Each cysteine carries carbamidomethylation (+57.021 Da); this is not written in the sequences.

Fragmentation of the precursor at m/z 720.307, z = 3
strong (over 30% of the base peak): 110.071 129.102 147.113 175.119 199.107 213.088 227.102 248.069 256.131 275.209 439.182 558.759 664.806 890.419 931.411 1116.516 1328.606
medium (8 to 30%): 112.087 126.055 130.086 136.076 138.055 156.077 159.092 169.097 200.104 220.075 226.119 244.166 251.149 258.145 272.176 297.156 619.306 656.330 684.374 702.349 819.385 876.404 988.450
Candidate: SCVEEPEPDPEAAEGDGDKK
Conf.: 0.90
PTMs: only the fixed ones | Molecular formula: C87H135N23O39S | Share of listed intensity explained: 46% | Backbone bonds with an ion: 8 of 19 | Taxon: Oryctolagus cuniculus | Order not fixed by the main ion series: S1-C2, V3-E7, P8-D9, P10-E11, A13-E14, G15-D18
What each peak is: {"y1-H2O": 129.10, "y1-NH3": 130.09, "y1": 147.11, "a2": 220.08, "b2": 248.07, "y2": 275.21, "PEPD internal": 439.18, "y11 2+": 558.76, "y6": 619.31, "y13 2+": 664.81, "y8": 819.39, "y9": 890.42, "y11": 1116.52, "y13": 1328.61}

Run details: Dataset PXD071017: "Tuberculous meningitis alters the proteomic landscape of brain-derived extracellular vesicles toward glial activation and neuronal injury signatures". Taxonomy: Oryctolagus cuniculus. The sample: material: brain-derived extracellular vesicles. The digestion used trypsin. Recorded on Orbitrap Exploris 240.